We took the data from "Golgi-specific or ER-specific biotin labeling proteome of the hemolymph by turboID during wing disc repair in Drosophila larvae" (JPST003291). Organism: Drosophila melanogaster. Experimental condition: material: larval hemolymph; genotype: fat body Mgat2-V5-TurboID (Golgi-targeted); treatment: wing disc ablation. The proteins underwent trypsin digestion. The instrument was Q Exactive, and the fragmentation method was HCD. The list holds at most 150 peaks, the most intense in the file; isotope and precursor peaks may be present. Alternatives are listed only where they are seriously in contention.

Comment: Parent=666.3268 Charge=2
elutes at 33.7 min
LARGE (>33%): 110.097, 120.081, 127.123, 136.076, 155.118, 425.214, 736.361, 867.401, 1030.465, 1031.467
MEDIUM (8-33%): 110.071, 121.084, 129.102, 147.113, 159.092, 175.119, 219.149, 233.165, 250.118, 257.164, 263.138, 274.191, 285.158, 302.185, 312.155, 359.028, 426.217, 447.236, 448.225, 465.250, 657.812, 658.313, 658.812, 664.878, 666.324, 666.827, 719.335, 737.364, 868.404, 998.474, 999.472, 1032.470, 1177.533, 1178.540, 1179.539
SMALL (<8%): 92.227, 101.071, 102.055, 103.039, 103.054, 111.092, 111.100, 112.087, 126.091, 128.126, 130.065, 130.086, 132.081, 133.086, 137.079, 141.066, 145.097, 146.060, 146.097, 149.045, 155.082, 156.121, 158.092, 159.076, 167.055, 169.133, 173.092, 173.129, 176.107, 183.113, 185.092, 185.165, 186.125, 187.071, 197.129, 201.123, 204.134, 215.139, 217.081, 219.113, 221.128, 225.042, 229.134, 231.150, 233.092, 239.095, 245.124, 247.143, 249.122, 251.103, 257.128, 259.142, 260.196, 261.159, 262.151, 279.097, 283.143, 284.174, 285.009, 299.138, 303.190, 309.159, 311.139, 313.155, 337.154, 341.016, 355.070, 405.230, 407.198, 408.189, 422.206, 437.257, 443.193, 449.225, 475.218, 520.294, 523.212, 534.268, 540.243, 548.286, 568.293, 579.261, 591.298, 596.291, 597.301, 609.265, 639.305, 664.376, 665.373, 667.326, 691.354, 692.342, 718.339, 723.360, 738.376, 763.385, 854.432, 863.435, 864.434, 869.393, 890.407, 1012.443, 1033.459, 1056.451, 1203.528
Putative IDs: {"(+26)-KFYMPVDYSR": "90%"}
Precursor error: +0.8 ppm
Cleavages seen: 9 of 9
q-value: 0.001
Organism: Drosophila melanogaster
Measured neutral mass: 1330.639 Da
Annotation: 175.119 -> y1; 262.151 -> y2; 425.214 -> y3; 540.243 -> y4; 639.305 -> y5; 736.361 -> y6; 867.401 -> y7; 1030.465 -> y8; 1177.533 -> y9; 155.118 -> b1; 302.185 -> b2; 465.250 -> b3; 596.291 -> b4; 158.092 -> y1-NH3; 245.124 -> y2-NH3; 408.189 -> y3-NH3; 523.212 -> y4-NH3; 719.335 -> y6-NH3; 284.174 -> b2-H2O; 285.158 -> b2-NH3; 447.236 -> b3-H2O; 448.225 -> b3-NH3; 890.407 -> b7-NH3; 127.123 -> a1; 274.191 -> a2; 437.257 -> a3; 568.293 -> a4; 657.812 -> precursor-NH3(2+); 666.324 -> precursor(2+); 169.133 -> int PV-CO; 197.129 -> int PV; 233.092 -> int YS-H2O; 251.103 -> int YS; 279.097 -> int DY; 283.143 -> int FY-CO; 311.139 -> int FY; 312.155 -> int PVD; 443.193 -> int MPVD; 475.218 -> int PVDY; 112.087 -> Imm-R-NH3; 120.081 -> Imm-F; 136.076 -> Imm-Y; 121.084 -> Imm-F+i; 128.126 -> a1+i; 137.079 -> Imm-Y+i; 156.121 -> b1+i; 303.190 -> b2+i; 313.155 -> int PVD+i; 426.217 -> y3+i; 449.225 -> b3-NH3+i; 658.313 -> precursor-NH3(2+)+i; 658.812 -> precursor-NH3(2+)+2i; 666.827 -> precursor(2+)+i; 667.326 -> precursor(2+)+2i; 737.364 -> y6+i; 868.404 -> y7+i; 1031.467 -> y8+i; 1032.470 -> y8+2i; 1178.540 -> y9+i; 1179.539 -> y9+2i